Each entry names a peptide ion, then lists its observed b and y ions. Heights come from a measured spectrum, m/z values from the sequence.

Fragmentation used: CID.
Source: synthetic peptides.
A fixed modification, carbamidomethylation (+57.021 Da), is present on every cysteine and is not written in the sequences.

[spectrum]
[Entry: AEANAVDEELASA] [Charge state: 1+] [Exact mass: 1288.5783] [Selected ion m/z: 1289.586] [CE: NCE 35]
m/z;intensidad [%];asignación
556.273;5;b6
671.299;5;b7
734.320;1;y7
800.342;3;b8
929.385;19;b9
1018.469;1;y10
1042.469;59;b10
1089.506;3;y11
1113.506;100;b11
1200.538;85;b12
1218.548;6;y12

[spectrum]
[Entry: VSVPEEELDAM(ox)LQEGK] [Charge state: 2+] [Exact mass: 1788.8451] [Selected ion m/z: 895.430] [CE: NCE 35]
m/z;intensidad [%];asignación
333.177;2;y3
461.235;2;y4
574.320;4;y5
721.355;7;y6
752.845;100;y13^2
770.357;1;b7
792.392;6;y7
802.380;13;y14^2
907.419;8;y8
998.468;2;b9
1020.503;5;y9
1149.546;4;y10
1278.588;4;y11
1329.624;1;b12
1457.683;3;b13
1504.684;9;y13
1586.725;1;b14

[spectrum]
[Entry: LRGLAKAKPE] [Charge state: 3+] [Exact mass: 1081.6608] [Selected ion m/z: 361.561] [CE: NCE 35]
m/z;intensidad [%];asignación
148.060;3;y1
222.626;8;y4^2
245.113;70;y2
256.171;3;b5^2
270.192;4;b2
286.674;26;y5^2
320.219;12;b6^2
322.192;38;y6^2
327.214;5;b3
355.737;88;b7^2
373.208;10;y3
378.734;14;y7^2
407.245;12;y8^2
419.785;34;b8^2
440.298;25;b4
444.245;100;y4
468.311;18;b9^2
485.296;21;y9^2
511.335;81;b5
572.340;10;y5
639.430;8;b6
643.377;8;y6
710.467;4;b7

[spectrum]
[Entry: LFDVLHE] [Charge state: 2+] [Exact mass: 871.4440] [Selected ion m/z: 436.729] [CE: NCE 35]
m/z;intensidad [%];asignación
148.060;1;y1
261.160;34;b2
285.119;3;y2
363.203;2;b6^2
376.187;7;b3
380.187;2;y6^2
398.203;8;y3
475.255;3;b4
497.272;7;y4
588.339;2;b5
612.299;100;y5
725.398;3;b6
759.367;11;y6

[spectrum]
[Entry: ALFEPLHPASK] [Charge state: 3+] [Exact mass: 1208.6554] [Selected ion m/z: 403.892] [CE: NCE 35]
m/z;intensidad [%];asignación
185.128;9;b2
375.219;6;y7^2
439.740;3;y8^2
513.274;100;y9^2
569.816;1;y10^2
749.430;4;y7

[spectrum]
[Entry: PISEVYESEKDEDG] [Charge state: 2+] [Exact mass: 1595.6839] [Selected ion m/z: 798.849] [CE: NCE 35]
m/z;intensidad [%];asignación
298.176;5;b3
427.219;9;b4
435.136;3;y4
454.678;1;y8^2
526.287;16;b5
563.231;11;y5
639.298;13;b11^2
650.265;3;y11^2
689.350;19;b6
692.273;8;y6
703.820;39;b12^2
750.323;2;y13^2
761.333;100;b13^2
779.305;21;y7
818.393;10;b7
905.425;4;b8
908.348;12;y8
1034.468;5;b9
1071.411;44;y9
1162.563;5;b10
1170.480;8;y10
1277.590;6;b11
1299.522;5;y11
1386.554;26;y12
1406.632;5;b12
1499.638;1;y13

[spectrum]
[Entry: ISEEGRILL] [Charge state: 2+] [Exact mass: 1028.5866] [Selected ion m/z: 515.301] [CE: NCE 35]
m/z;intensidad [%];asignación
201.123;14;b2
245.186;11;y2
330.166;3;b3
358.270;3;y3
393.211;19;b7^2
415.243;13;y7^2
449.753;100;b8^2
459.209;21;b4
571.393;32;y5
672.331;11;b6
700.435;29;y6
785.415;39;b7
829.478;45;y7
898.499;34;b8
916.510;21;y8

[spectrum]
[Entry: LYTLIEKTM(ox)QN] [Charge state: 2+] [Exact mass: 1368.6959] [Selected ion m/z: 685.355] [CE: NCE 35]
m/z;intensidad [%];asignación
261.119;5;y2
277.155;9;b2
378.202;17;b3
408.155;6;y3
440.216;4;y7^2
491.286;17;b4
509.202;11;y4
547.282;11;y9^2
555.299;2;b9^2
604.370;30;b5
619.328;25;b10^2
628.813;5;y10^2
637.297;39;y5
733.413;19;b6
766.340;100;y6
861.508;12;b7
879.424;62;y7
962.556;11;b8
992.508;19;y8
1093.556;24;y9
1109.591;23;b9
1237.650;6;b10

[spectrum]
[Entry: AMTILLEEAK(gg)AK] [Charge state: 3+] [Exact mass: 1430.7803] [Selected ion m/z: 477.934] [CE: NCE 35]
m/z;intensidad [%];asignación
203.085;6;b2
218.150;4;y2
266.166;2;y4^2
304.133;2;b3
330.687;3;y5^2
395.209;3;y6^2
417.217;1;b4
451.751;4;y7^2
460.288;11;y3
508.293;6;y8^2
530.301;2;b5
531.325;8;y4
564.835;5;y9^2
615.359;100;y10^2
643.385;2;b6
660.367;8;y5
680.879;3;y11^2
789.410;2;y6

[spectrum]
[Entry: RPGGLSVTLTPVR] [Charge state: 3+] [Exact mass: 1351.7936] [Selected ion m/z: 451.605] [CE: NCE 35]
m/z;intensidad [%];asignación
175.119;4;y1
184.606;2;b4^2
186.124;3;y3^2
236.648;6;y4^2
274.187;1;y2
284.664;8;b6^2
293.190;6;y5^2
311.183;2;b3
334.198;53;b7^2
343.713;17;y6^2
368.204;2;b4
371.240;41;y3
384.722;42;b8^2
393.248;3;y7^2
436.764;8;y8^2
441.264;100;b9^2
472.288;74;y4
481.288;4;b5
491.788;42;b10^2
540.314;5;b11^2
550.327;6;y11^2
568.320;16;b6
585.372;25;y5
589.848;3;b12^2
667.389;28;b7
686.420;12;y6
768.436;8;b8
881.520;2;b9

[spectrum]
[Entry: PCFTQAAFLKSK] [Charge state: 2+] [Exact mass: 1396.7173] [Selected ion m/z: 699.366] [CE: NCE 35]
m/z;intensidad [%];asignación
234.145;26;y2
258.091;40;b2
362.240;20;y3
382.737;4;y7^2
405.159;26;b3
475.324;26;y4
497.290;4;y9^2
506.207;14;b4
570.824;8;y10^2
582.797;6;b10^2
622.392;40;y5
626.313;18;b11^2
634.265;36;b5
650.840;82;y11^2
693.429;22;y6
705.302;8;b6
764.466;64;y7
776.340;22;b7
892.525;28;y8
923.408;28;b8
993.573;74;y9
1036.492;38;b9
1140.641;100;y10
1164.587;24;b10
1251.619;12;b11
1300.672;12;y11

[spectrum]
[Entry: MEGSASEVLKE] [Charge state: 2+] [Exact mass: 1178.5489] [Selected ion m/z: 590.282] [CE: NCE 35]
m/z;intensidad [%];asignación
261.090;31;b2
276.155;28;y2
318.112;6;b3
388.213;2;y7^2
389.239;16;y3
405.144;8;b4
431.729;2;y8^2
460.240;2;y9^2
476.181;5;b5
488.308;16;y4
516.755;13;b10^2
524.761;6;y10^2
563.213;10;b6
617.350;8;y5
692.256;5;b7
704.383;24;y6
775.420;21;y7
791.324;11;b8
862.452;9;y8
904.408;34;b9
919.473;100;y9
1032.503;10;b10
1048.516;15;y10

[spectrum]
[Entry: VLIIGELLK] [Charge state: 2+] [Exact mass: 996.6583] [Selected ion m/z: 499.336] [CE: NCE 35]
m/z;intensidad [%];asignación
213.160;42;b2
260.197;2;y2
326.244;29;b3
373.281;1;y3
393.260;17;y7^2
439.328;21;b4
449.802;3;y8^2
559.345;42;y5
625.392;2;b6
672.429;46;y6
738.476;2;b7
785.513;100;y7
851.560;4;b8
898.597;1;y8